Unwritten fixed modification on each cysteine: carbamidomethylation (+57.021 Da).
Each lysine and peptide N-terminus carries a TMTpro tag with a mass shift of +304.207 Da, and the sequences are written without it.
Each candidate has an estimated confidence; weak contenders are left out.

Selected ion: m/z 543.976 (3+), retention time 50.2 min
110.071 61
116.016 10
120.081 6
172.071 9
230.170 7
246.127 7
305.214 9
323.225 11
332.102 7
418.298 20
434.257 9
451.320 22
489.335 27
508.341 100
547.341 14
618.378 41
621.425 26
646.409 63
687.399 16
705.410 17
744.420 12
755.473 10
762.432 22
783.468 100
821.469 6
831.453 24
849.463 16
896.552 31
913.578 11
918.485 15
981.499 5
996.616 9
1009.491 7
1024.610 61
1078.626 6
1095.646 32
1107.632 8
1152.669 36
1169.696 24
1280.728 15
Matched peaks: 508.341 -> y(2), 618.378 -> b(3), 489.335 -> b(2), 621.425 -> y(3), 831.453 -> b(6)-H2O, 451.320 -> y(1), 762.432 -> b(5), 418.298 -> b(1), 705.410 -> b(4), 849.463 -> b(6), 687.399 -> b(4)-H2O, 744.420 -> b(5)-H2O, 305.214 -> whole tag, 1009.491 -> b(7), 821.469 -> a(6), 981.499 -> a(7)
Putative peptide: LAESGSCLGK
Match confidence: 99%
Mods: only the fixed ones | Molecular formula: C57[13C]14H122N14[15N]4O22S | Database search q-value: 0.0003 | Neutral mass: 1628.906 Da | Residues the ladder does not order: none

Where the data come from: In terms of species, the sample is from Rattus norvegicus. Conditions of this sample: material: hippocampus; time: aged (70 weeks old at start); tmt mix: ethanol gavage and water gavage rats; fraction: 17. The proteins underwent trypsin digestion. The experiment used Q Exactive HF as its mass spectrometer.